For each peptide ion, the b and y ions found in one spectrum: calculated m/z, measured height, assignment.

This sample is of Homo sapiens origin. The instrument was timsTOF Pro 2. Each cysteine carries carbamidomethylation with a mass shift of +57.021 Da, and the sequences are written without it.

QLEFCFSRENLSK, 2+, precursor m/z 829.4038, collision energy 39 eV
371.193/0.67 (b3)
590.314/0.50 (y5)
678.292/0.90 (b5)
746.416/0.81 (y6)
833.448/1.00 (y7)
912.392/0.47 (b7)
980.516/0.52 (y8)
1140.547/0.15 (y9)
1287.615/0.71 (y10)
1416.658/0.61 (y11)
1424.663/0.60 (b11)

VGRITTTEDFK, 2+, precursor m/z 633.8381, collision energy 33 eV
294.181/1.00 (y2)
409.208/0.33 (y3)
628.378/0.49 (b6)
729.425/0.59 (b7)
740.346/0.39 (y6)
858.468/0.54 (b8)
973.495/0.82 (b9)
1120.563/0.35 (b10)

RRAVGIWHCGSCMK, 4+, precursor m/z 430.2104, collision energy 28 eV
270.672/0.32 (b5²⁺)
278.153/0.15 (y2)
313.210/0.10 (b2)
327.214/0.20 (b6²⁺)
371.638/0.45 (y6²⁺)
384.247/0.37 (b3)
420.254/1.00 (b7²⁺)
438.184/0.30 (y3)
440.167/0.31 (y7²⁺)
483.315/0.19 (b4)
488.783/0.79 (b8²⁺)
525.216/0.26 (y4)
540.336/0.50 (b5)
568.798/0.27 (b9²⁺)
582.237/0.54 (y5)
597.309/0.70 (b10²⁺)
640.825/0.08 (b11²⁺)
653.421/0.55 (b6)
667.794/0.12 (y11²⁺)
720.840/0.10 (b12²⁺)
742.268/0.44 (y6)
839.500/0.36 (b7)
879.327/0.29 (y7)
976.559/0.24 (b8)
1065.406/0.20 (y8)
1280.643/0.16 (b11)

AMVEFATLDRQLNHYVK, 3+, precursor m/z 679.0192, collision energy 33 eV
203.085/0.42 (b2)
302.153/0.49 (b3)
409.245/0.25 (y3)
431.196/0.22 (b4)
529.299/0.27 (y8²⁺)
546.303/0.23 (y4)
586.812/0.42 (y9²⁺)
643.354/0.26 (y10²⁺)
649.301/0.28 (b6)
660.346/0.26 (y5)
693.878/0.40 (y11²⁺)
729.397/0.96 (y12²⁺)
745.377/0.46 (b13²⁺)
750.349/0.12 (b7)
773.430/0.18 (y6)
802.931/1.00 (y13²⁺)
867.452/0.58 (y14²⁺)
895.438/0.27 (b15²⁺)
901.489/0.19 (y7)
916.986/0.66 (y15²⁺)
982.507/0.32 (y16²⁺)
1057.590/0.17 (y8)
1134.561/0.14 (b10)
1172.617/0.03 (y9)

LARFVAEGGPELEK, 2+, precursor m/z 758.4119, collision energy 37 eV
389.239/0.34 (y3)
587.366/0.41 (b5)
615.335/0.76 (y5)
658.404/1.00 (b6)
672.356/0.53 (y6)
729.378/0.45 (y7)
787.446/0.62 (b7)
844.468/0.54 (b8)
858.420/0.18 (y8)
901.489/0.69 (b9)
998.542/0.44 (b10)
1127.584/0.59 (b11)
1240.668/0.38 (b12)
1369.711/0.63 (b13)

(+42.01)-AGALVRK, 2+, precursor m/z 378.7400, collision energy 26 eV
242.114/0.20 (b3)
303.214/0.17 (y2)
402.282/0.84 (y3)
515.366/0.78 (y4)
586.404/0.54 (y5)
610.367/0.14 (b6)
643.425/1.00 (y6)

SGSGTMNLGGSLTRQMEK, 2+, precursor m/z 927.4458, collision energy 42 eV
535.254/0.65 (y4)
635.245/1.00 (b7)
748.329/0.57 (b8)
805.351/0.42 (b9)
1106.562/0.20 (y10)
1163.536/0.25 (b13)